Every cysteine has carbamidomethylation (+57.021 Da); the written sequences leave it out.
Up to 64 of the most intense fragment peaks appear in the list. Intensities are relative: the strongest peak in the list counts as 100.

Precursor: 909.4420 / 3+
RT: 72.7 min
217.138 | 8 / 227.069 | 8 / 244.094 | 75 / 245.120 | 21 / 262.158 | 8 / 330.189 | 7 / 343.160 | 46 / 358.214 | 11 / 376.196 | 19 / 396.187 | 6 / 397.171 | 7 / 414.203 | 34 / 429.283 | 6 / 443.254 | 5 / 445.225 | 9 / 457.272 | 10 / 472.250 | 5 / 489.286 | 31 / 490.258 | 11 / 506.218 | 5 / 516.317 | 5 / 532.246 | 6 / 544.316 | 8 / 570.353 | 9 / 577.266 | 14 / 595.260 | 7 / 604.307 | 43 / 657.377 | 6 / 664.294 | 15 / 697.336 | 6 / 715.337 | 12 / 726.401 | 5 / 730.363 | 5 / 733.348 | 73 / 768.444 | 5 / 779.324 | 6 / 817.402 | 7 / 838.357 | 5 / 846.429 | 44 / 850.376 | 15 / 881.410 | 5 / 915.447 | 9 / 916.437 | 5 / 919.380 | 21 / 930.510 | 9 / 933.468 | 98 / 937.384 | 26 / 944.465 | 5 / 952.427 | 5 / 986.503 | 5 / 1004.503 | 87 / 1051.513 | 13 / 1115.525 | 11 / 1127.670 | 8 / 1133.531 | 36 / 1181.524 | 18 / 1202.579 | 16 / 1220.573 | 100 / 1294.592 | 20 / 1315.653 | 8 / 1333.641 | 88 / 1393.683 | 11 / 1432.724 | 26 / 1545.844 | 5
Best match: DQVAYSDASPFLVLSEASLEDLNSR (confidence 0.99)
Modified residues: none | Molecular formula: C118H184N30O44 | Calculated mass: 2725.3083 Da | Share of listed intensity explained: 83% | Observed mass: 2725.304 Da | Order not fixed by the main ion series: D1-Q2, A8-S9, P10-F11, N23-R25
Peak annotations:
227.07 b2-NH3
244.09 b2
245.12 y2-NH3
343.16 b3
358.21 internal PFL
376.20 y3
396.19 b4-H2O
397.17 b4-NH3
414.20 b4
472.25 y4-NH3
489.29 y4
577.27 b5
604.31 y5
664.29 b6
715.34 y6-H2O
733.35 y6
779.32 b7
846.43 y7
915.45 y8-H2O
916.44 y8-NH3
919.38 b9-H2O
933.47 y8
937.38 b9
986.50 y9-H2O
1004.50 y9
1115.53 y10-H2O
1133.53 y10
1181.52 b11
1202.58 y11-H2O
1220.57 y11
1294.59 b12
1315.65 y12-H2O
1333.64 y12
1393.68 b13
1432.72 y13

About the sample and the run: Digestion was done with trypsin.